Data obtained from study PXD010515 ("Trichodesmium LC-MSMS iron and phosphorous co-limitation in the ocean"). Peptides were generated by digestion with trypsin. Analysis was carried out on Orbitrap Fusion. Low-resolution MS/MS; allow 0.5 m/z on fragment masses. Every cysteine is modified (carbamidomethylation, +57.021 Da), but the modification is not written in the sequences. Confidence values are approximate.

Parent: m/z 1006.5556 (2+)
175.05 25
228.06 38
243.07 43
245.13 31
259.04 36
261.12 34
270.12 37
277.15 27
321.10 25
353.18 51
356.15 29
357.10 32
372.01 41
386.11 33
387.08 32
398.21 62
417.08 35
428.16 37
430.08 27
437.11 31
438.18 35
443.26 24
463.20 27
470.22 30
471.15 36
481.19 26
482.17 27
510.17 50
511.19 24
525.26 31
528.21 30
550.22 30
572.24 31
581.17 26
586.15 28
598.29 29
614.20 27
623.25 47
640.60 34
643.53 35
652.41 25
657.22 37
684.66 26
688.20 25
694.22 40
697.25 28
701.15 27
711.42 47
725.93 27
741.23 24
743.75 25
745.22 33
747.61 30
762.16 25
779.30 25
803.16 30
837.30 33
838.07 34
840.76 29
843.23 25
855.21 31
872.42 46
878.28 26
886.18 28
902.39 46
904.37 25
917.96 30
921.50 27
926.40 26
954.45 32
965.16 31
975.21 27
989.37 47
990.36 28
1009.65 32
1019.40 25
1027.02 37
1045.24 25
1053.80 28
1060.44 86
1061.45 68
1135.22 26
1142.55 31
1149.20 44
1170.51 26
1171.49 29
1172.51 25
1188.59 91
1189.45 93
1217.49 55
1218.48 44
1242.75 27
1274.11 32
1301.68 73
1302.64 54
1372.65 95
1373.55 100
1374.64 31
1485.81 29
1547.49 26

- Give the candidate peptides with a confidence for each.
  GILENIALQASVETLSPTR
Confidence: 0.99
Lower-ranked matches: -

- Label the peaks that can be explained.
  y1 = 175.05; y8 = 902.39; y9 = 989.37; y10 = 1060.44; y11 = 1188.59; y12 = 1301.68; y13 = 1372.65; y14 = 1485.81; y17++ = 921.50; b7 = 711.42; y3-NH3 = 356.15; y11-H2O = 1170.51; y11-NH3 = 1171.49; b5-NH3 = 510.17; b6-NH3 = 623.25; y9 13C = 990.36; y10 13C = 1061.45; y11-NH3 13C = 1172.51; y12 13C = 1302.64; y13 13C = 1373.55

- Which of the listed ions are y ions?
  y1, y8, y9, y10, y11, y12, y13, y14 and y17.